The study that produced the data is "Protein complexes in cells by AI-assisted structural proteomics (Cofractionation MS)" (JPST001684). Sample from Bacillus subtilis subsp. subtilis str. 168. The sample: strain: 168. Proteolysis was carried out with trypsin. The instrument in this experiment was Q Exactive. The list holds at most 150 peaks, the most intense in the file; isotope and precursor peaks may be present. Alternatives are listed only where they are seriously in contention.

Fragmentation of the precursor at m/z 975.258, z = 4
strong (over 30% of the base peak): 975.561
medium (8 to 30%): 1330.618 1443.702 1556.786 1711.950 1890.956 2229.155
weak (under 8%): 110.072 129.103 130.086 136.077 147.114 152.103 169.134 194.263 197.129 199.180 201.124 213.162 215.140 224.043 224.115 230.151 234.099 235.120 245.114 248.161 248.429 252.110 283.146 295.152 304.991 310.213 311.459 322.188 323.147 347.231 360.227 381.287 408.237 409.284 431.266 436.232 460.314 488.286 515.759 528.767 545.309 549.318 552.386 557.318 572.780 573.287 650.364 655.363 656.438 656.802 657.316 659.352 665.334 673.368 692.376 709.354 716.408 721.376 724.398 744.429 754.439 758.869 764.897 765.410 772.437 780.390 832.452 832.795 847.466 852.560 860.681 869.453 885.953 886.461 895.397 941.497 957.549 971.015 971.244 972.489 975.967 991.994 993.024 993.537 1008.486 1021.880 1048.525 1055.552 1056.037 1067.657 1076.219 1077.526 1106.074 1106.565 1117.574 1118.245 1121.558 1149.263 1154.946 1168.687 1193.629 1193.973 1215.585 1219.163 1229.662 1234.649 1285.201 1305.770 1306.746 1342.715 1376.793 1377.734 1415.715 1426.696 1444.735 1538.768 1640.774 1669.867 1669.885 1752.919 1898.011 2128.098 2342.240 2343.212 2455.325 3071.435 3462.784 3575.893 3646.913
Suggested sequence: GGHAIITADHGNADILITE[+14.0157]SGEPHTAHTTNPVPVIVTK [good, 85%]
Chemical formula: C170H273N49O56; Monoisotopic mass: 3897.0021 Da; Bonds covered: 27 of 37; From protein: 2,3-bisphosphoglycerate-independent phosphoglycerate mutase (gpmI, P39773); Precursor neutral mass: 3897.003 Da
Peak labels:
b14: 1330.618
b15: 1443.702
y21: 2229.155
b16: 1556.786
y16: 1711.950
b4: 323.147
y6: 656.438
y22: 2342.240
b17: 1669.867
b3: 252.110
b5: 436.232
y20: 2128.098
y23: 2455.325
y34: 3575.893
y19²⁺: 993.024
b18-H2O: 1752.919
y18: 1898.011
y33: 3462.784
immonium H: 110.072
b13: 1215.585
a15: 1415.715
y35: 3646.913
y2: 248.161
int. PVI: 310.213
b6: 549.318
y3: 347.231
int. PV: 197.129
y8: 852.560
b15-NH3: 1426.696
b3-H2O: 234.099
b16-H2O: 1538.768
y16-H2O²⁺: 847.466
a4: 295.152
y4: 460.314
y1-H2O: 129.103
b18²⁺: 885.953
int. PV-CO: 169.134
b12²⁺: 572.780
b18²⁺ isotope: 886.461
y10: 1067.657
int. VPVI: 409.284
a5: 408.237
y12: 1305.770
a3: 224.115
y33³⁺: 1154.946
y1: 147.114
y11: 1168.687
y21-H2O²⁺: 1106.074
y20-NH3²⁺: 1056.037
precursor-NH3⁴⁺: 971.015
int. TE[+14.0157]: 245.114
b11²⁺: 515.759
y23-H2O²⁺: 1219.163
b31³⁺: 1048.525
b7: 650.364
int. HAI: 322.188
y20-H2O²⁺: 1055.552
int. VI: 213.162
y13: 1376.793
y1-NH3: 130.086
y26²⁺: 1377.734
b20-H2O²⁺: 991.994
int. IT: 215.140
b14-H2O²⁺: 656.802
int. VT: 201.124
int. PH: 235.120
y2-H2O: 230.151